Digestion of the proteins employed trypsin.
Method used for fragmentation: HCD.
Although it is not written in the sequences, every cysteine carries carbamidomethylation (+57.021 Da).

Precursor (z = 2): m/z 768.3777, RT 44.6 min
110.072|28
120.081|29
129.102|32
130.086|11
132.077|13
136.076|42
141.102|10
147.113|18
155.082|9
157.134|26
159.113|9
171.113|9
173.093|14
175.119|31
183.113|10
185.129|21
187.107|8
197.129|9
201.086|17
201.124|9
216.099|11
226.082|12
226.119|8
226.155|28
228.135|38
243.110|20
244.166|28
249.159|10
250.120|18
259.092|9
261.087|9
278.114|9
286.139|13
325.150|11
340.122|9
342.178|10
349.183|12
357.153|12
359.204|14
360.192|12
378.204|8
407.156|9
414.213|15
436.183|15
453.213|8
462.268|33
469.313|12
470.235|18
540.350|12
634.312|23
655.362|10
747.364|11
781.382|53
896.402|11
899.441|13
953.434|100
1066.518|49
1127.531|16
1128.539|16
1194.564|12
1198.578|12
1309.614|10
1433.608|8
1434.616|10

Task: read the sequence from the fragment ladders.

For the precursor at m/z 768.3777 in charge state 2+, the neutral mass is 1534.741 Da.

With water plus a proton (19.018) as the starting point, the y ladder from the C-terminus reads:
y1 175.119: +156.101 = R
y3 349.183: +174.064 = possibly S + S
y4 462.268: +113.085 = L/I
y6 634.312: +172.044 = a gap (could be D + G, in either order)
y7 781.382: +147.070 = F
y8 896.402: +115.020 = D
y9 953.434: +57.032 = G
y10 1066.518: +113.084 = L/I
y11 1194.564: +128.046 = Q
From the final y ion to the whole peptide (MH+): 341.18 = a gap, left open

b ions in order from the N-terminus, measured from a proton (1.007):
b2 228.135: +227.128 = a gap (could be A + R, or L/I + N, or Q + V, in either order)
b3 342.178: +114.043 = N
b4 470.235: +128.057 = Q

So far the sequence reads {227.128}NQLGDF{172.044}L{174.064}R, with masses in place of the unread parts. L stands for leucine or isoleucine, which have the same mass.

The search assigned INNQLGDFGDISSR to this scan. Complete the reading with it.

Gap 227.128 -> IN (227.127)
Gap 172.044 -> GD (172.048)
Gap 174.064 -> SS (174.064)
Calculated mass 1534.738 Da; observed 1534.741 Da.

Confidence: 99%
Marked peaks: imm. F 120.081 | y1 175.119 | b2 228.135 | int(LGD) 286.139 | b3-NH3 325.150 | b3 342.178 | y3 349.183 | int(NNQ) 357.153 | b4-NH3 453.213 | y4 462.268 | b4 470.235 | y6 634.312 | y7 781.382 | y8 896.402 | y9 953.434 | y10 1066.518 | y11 1194.564